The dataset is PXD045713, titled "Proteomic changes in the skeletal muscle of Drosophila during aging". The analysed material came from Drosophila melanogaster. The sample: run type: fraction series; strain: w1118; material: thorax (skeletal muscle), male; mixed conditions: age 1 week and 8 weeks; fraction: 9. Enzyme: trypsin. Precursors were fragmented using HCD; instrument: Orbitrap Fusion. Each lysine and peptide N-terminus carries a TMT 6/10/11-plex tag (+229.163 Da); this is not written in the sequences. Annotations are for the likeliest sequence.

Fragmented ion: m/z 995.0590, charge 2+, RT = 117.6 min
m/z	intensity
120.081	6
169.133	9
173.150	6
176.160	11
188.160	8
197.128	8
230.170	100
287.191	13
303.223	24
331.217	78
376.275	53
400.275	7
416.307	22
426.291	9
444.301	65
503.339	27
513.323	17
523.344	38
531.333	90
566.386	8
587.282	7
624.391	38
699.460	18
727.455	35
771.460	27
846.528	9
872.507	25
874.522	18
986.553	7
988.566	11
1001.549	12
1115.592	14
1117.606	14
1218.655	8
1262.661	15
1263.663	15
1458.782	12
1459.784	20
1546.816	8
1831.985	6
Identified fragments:
y1 376.28
y2 523.34
y3 624.39
y4 771.46
y5 872.51
y6 1001.55
y7 1115.59
y8 1262.66
y10 1458.78
b1 331.22
b2 444.30
b3 531.33
b5 727.46
b6 874.52
b7 988.57
b8 1117.61
b9 1218.66
b2-H2O 426.29
b3-H2O 513.32
a1 303.22
a2 416.31
a3 503.34
a5 699.46
a6 846.53
prec-NH3^2 986.55
int. PV-CO 169.13
int. PV 197.13
int. PVFNE 587.28
immonium F 120.08
cleaved tag 230.17
y8 isotope 1263.66
y10 isotope 1459.78
Plausible peptides:
- TLSPVFNETFTFK (prob. 99%)
Elemental formula: C89[13C]8H147N17[15N]2O25
Calculated mass: 1988.1025 Da
Precursor mass error: +0.5 ppm
Matched intensity: 93%
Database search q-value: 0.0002
Residues the ladder does not order: P4-V5